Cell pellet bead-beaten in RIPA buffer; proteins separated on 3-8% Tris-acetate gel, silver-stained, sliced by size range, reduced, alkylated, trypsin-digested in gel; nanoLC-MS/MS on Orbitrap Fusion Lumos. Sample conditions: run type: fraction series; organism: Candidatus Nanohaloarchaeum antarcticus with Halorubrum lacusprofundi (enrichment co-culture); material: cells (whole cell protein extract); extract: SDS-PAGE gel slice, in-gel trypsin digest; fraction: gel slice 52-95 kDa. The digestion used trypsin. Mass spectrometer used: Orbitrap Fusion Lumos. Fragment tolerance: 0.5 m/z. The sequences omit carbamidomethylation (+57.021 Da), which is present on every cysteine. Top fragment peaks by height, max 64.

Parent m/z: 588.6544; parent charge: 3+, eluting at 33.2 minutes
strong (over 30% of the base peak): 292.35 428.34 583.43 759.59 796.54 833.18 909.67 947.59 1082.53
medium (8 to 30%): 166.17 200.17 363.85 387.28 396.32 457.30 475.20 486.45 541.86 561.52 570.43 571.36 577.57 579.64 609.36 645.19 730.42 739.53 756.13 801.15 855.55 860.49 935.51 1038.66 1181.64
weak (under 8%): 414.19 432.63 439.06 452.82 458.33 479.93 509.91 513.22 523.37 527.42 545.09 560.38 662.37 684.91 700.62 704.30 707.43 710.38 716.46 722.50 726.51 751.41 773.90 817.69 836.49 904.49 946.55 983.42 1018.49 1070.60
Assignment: VM[Oxidation]NDLHEIGGVPVVLR - confident
Calculated mass: 1762.9400 Da; Bonds covered: 11 of 15
Peak annotations: 583.43: y(5) | 796.54: y(8) | 833.18: y(15)++ | 759.59: y(14)++ | 1082.53: b(10) | 428.34: b(7)++ | 292.35: y(5)++ | 909.67: y(9) | 1038.66: y(10) | 1181.64: b(11) | 571.36: b(5)-H2O | 739.53: y(7) | 486.45: y(4) | 855.55: b(7) | 541.86: b(10)++ | 645.19: y(12)++ | 387.28: y(3) | 363.85: b(6)++ | 513.22: b(9)++ | 726.51: b(6) | 722.50: y(7)-NH3